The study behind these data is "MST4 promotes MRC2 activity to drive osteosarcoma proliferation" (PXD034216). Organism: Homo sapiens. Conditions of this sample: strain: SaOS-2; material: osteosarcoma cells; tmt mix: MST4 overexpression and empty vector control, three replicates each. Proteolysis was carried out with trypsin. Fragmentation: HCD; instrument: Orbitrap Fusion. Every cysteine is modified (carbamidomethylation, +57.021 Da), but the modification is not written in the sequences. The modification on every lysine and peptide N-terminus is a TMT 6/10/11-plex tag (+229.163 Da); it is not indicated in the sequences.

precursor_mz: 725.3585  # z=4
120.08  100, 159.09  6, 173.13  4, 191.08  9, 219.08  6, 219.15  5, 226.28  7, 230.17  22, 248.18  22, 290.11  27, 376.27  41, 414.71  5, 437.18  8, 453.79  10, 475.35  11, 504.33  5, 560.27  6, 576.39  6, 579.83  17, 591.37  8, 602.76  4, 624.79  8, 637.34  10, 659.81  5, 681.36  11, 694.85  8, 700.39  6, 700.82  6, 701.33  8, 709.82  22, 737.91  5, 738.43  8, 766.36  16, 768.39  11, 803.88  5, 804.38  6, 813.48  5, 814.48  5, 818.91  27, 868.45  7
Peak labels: 376.27 -> y1 +K; 504.33 -> y2 +Q; 591.37 -> y3 +S; 738.43 -> y4 +F; 602.76 -> b8^2; 709.82 -> b10^2 +VD; 766.36 -> b11^2 +L; 120.08 -> Imm-F; 230.17 -> whole tag
Possible sequences:
- DFAETHNCVDLMQAAEVFSQK [0.90]
Modifications: only the fixed ones
Elemental formula: C120[13C]8H198N30[15N]2O40S2
Error: -1.5 ppm
Matched intensity: 44%
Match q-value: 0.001
Protein: Kelch-like protein 12 (KLHL12, Q53G59)
Protein positions: 140-160
Protein's organism: Homo sapiens
Neutral mass: 2897.405 Da